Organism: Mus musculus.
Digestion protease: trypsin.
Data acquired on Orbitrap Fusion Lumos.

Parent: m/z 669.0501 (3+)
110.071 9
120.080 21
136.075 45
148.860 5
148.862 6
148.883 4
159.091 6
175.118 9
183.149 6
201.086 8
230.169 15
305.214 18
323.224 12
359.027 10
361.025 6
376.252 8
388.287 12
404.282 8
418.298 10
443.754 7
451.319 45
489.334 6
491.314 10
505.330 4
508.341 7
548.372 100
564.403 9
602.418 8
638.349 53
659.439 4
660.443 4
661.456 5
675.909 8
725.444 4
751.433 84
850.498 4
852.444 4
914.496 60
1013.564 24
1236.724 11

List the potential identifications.
[+304.2071]-SVM[+15.9949]LYVAEMIPK[+304.2071] - secure

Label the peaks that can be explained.
548.372 is y2 | 751.433 is b4 | 914.496 is b5 | 638.349 is b3 | 451.319 is y1 | 136.075 is Imm-Y | 1013.564 is b6 | 305.214 is intact tag | 491.314 is b2 | 201.086 is int. AE | 661.456 is y3 | 850.498 is b5-CH4SO